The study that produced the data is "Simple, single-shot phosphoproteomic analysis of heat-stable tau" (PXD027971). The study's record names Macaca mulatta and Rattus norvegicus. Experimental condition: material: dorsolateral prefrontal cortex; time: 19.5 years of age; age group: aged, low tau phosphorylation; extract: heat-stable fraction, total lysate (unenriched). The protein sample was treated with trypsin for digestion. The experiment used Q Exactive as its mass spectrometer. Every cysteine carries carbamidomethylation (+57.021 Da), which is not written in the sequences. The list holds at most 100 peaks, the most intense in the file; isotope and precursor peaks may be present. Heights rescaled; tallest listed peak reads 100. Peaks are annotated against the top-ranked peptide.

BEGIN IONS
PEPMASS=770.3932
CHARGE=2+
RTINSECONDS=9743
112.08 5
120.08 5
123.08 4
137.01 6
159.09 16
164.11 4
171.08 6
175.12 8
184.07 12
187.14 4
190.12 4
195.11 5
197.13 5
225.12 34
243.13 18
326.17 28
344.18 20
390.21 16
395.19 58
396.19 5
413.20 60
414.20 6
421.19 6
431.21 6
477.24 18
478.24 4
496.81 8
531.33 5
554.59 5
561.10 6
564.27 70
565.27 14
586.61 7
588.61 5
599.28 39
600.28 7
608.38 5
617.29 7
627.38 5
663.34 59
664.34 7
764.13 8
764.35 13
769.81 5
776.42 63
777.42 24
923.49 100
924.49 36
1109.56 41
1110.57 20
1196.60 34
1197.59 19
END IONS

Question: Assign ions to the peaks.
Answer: 175.12 y1+, 390.21 y4+, 477.24 y5+, 564.27 y6+, 663.34 y7+, 776.42 y8+, 923.49 y9+, 1109.56 y10+, 1196.60 y11+, 243.13 b2+, 344.18 b3+, 431.21 b4+, 617.29 b5+, 764.35 b6+, 225.12 b2-H2O+, 326.17 b3-H2O+, 413.20 b4-H2O+, 599.28 b5-H2O+, 421.19 int(SWF), 120.08 immonium F, 159.09 immonium W, 414.20 b4-H2O+ 13C, 565.27 y6+ 13C, 664.34 y7+ 13C, 777.42 y8+ 13C, 924.49 y9+ 13C, 1110.57 y10+ 13C, 1197.59 y11+ 13C

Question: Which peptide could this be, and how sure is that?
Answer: (ac)-SLTSWFLVSSGGTR 0.99

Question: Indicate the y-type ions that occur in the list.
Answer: y1, y4, y5, y6, y7, y8, y9, y10 and y11.

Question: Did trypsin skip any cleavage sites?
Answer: None.